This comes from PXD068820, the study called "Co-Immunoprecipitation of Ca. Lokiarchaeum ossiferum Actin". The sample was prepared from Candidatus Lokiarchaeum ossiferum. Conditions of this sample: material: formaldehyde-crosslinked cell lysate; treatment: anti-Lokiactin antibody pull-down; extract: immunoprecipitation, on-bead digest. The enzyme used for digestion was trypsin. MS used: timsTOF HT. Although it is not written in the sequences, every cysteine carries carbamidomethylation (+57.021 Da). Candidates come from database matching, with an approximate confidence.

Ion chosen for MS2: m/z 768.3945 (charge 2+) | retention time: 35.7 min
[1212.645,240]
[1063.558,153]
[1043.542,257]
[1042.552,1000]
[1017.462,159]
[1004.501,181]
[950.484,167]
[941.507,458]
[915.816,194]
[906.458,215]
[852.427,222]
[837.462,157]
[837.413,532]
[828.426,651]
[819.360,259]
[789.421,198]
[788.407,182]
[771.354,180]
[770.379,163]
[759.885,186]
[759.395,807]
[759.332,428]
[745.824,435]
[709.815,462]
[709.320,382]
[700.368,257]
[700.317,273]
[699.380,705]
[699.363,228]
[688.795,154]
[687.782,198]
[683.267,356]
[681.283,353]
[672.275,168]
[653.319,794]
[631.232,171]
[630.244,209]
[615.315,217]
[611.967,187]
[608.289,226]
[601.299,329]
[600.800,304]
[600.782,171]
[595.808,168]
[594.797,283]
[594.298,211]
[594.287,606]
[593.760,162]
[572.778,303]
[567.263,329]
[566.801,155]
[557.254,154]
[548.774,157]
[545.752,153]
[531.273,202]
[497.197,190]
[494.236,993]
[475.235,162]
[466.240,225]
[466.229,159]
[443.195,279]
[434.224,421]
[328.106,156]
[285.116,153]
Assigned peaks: {"699.38": "y6", "828.43": "y7", "941.51": "y8", "1042.55": "y9", "494.24": "b5", "837.41": "b8", "466.24": "a5", "759.40": "precursor-H2O++", "759.89": "precursor-NH3++"}
Assignment: HGEGITIEPANLER (90%)
Modified residues: none; Formula: C65H106N20O23; Error: +0.3 ppm; Intensity explained: 29%; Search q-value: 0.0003; Species: Candidatus Lokiarchaeum; Neutral mass: 1534.774 Da; Order not fixed by the main ion series: H1-I5, P9-R14